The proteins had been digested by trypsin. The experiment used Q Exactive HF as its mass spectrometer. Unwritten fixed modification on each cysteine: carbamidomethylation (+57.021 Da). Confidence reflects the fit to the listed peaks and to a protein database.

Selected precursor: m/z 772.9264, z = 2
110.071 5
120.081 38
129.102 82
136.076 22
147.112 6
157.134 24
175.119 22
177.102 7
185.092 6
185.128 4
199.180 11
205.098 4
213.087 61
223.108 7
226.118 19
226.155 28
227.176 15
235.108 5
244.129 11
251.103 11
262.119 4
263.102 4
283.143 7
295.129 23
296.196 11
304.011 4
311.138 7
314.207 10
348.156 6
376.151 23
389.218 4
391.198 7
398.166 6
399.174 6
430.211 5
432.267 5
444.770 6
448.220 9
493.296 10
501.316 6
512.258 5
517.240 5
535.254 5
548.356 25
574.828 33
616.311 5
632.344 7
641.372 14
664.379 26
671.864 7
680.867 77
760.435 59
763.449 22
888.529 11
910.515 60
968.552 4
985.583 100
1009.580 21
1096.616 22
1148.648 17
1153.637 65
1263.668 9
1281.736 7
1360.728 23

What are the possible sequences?
AIPDYPKPDIIFR
ID confidence: very strong
Close rivals: none

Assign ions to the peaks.
120.08 (Imm-F); 136.08 (Imm-Y); 157.13 (a2); 175.12 (y1); 185.09 (PD-CO internal); 185.13 (b2); 199.18 (II-CO internal); 213.09 (PD internal); 226.16 (PK internal); 227.18 (II internal); 376.15 (PDY internal); 389.22 (YPK internal); 444.77 (y7^2); 493.30 (y8^2); 548.36 (y4); 574.83 (y9^2); 632.34 (y10^2); 671.86 (y11-H2O^2); 680.87 (y11^2); 760.44 (y6); 888.53 (y7); 968.55 (y8-NH3); 985.58 (y8); 1148.65 (y9); 1263.67 (y10); 1360.73 (y11)

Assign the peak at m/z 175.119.
Ion y1 is the peak at m/z 175.119: the last residue (R), charge 1+.

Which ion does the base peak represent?
The ion observed at m/z 985.583 is y8. It represents the last 8 residues (PKPDIIFR), charge 1+.